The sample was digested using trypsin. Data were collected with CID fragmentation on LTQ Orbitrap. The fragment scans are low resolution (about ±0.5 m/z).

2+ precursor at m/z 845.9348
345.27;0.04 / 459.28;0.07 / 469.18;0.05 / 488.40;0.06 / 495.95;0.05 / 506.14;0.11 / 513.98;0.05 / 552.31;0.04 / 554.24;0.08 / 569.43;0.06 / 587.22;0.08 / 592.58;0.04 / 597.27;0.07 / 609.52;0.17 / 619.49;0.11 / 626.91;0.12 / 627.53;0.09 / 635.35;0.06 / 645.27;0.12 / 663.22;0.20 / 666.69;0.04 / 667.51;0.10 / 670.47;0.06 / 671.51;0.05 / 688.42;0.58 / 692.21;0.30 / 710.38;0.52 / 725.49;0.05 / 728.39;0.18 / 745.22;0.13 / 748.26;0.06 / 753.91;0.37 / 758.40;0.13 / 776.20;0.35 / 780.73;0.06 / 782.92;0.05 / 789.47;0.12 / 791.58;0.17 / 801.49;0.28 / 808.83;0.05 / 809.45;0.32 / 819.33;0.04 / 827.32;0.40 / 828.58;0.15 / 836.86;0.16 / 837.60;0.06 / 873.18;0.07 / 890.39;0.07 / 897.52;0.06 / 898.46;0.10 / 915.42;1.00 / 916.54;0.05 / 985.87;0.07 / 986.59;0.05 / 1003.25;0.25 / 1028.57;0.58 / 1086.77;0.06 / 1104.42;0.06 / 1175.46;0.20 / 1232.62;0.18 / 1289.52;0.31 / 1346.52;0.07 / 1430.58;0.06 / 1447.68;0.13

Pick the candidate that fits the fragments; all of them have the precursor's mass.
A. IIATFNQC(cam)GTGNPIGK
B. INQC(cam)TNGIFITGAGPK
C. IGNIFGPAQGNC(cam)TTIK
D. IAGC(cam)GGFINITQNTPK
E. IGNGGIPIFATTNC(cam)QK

D
Matched b and y ions stand at 1 for A, 3 for B, 2 for C, 21 for D and 2 for E.

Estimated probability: 0.99
Labelled peaks: {"345.27": "y3", "587.22": "y5", "635.35": "a7", "645.27": "b7-H2O or y12^2", "663.22": "b7", "688.42": "y6", "725.49": "y13^2", "748.26": "a8", "753.91": "y14^2", "758.40": "b8-H2O", "776.20": "b8", "789.47": "y15^2", "801.49": "y7", "836.86": "parent-H2O^2", "890.39": "b9", "897.52": "y8-H2O", "898.46": "y8-NH3", "915.42": "y8", "916.54": "y8 13C", "986.59": "b10-NH3", "1003.25": "b10", "1028.57": "y9", "1104.42": "b11", "1175.46": "y10", "1232.62": "y11 or b12", "1289.52": "y12", "1346.52": "b13", "1430.58": "b14-NH3", "1447.68": "b14"}